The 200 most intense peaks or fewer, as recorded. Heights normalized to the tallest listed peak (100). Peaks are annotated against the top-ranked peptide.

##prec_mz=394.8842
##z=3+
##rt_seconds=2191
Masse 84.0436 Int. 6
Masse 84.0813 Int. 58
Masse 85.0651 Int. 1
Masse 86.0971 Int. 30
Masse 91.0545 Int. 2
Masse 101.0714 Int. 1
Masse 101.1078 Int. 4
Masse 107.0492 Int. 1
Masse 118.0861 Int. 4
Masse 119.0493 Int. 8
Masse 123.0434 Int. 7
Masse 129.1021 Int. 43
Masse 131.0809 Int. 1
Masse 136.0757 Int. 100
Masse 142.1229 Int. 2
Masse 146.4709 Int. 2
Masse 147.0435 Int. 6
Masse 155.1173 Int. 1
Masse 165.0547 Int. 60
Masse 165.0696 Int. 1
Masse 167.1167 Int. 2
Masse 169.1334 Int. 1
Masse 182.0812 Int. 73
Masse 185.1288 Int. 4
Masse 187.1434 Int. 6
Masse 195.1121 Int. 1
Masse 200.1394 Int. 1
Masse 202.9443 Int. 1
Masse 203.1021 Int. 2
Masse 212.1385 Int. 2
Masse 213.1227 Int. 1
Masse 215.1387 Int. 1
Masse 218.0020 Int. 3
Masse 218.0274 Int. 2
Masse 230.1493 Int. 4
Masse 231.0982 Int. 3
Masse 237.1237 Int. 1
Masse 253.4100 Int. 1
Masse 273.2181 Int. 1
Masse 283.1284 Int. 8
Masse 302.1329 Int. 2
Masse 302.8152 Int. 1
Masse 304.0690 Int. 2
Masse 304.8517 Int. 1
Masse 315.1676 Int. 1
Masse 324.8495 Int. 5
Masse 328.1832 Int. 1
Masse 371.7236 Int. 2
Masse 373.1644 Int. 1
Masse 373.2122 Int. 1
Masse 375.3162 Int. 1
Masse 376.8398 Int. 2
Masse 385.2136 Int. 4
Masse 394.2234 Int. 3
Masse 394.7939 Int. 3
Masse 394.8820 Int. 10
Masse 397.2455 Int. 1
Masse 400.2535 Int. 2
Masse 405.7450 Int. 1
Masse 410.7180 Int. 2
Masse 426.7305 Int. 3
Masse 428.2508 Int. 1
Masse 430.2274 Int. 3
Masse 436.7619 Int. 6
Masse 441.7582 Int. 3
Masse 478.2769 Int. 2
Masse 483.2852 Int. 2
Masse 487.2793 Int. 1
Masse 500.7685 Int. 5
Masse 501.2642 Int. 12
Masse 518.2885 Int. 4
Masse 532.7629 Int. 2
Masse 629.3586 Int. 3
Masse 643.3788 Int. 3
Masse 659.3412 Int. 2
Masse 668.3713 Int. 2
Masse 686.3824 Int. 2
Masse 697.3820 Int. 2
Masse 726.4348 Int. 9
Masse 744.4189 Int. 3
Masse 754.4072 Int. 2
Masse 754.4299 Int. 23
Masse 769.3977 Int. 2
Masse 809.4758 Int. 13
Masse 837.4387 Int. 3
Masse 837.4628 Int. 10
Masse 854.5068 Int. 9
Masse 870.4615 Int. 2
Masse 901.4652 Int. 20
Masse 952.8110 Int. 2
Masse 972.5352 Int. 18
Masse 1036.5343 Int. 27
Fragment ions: 182.0812 y1 +Y, 283.1284 y2 +T, 230.1493 b2 +KT, 430.2274 b4 +EA, 501.2642 b5 +A, 629.3586 b6 +K, 686.3824 b7 +G, 1036.5343 y10-H2O, 212.1385 b2-H2O, 213.1227 b2-NH3, 668.3713 b7-H2O, 385.2136 b8-H2O++, 441.7582 b9-H2O++, 101.1078 a1, 394.8820 p+++, 187.1434 int. TL-CO, 200.1394 int. AK, 203.1021 int. TE-CO, 215.1387 int. TL, 231.0982 int. TE, 302.1329 int. TEA, 400.2535 int. KGTL, 84.0436 E-H2O immonium, 84.0813 K-NH3 immonium, 86.0971 L/I immonium, 136.0757 Y immonium
Likeliest peptide: KTEAAKGTLTY
How sure: 0.99
Mods: none
Formula: C52H87N13O18
Explained intensity: 52%
Bond coverage: 7 of 10
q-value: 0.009
From protein: Serine/threonine-protein kinase Sgk1 (SGK1, O00141)
Taxon: Homo sapiens
Neutral mass: 1181.631 Da

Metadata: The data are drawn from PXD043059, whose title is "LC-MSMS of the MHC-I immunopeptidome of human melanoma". Sample from Homo sapiens. Sample details: extract: MHC class I immunoprecipitated peptides. Enzyme field: none; sample not digested. Acquisition instrument: orbitrap.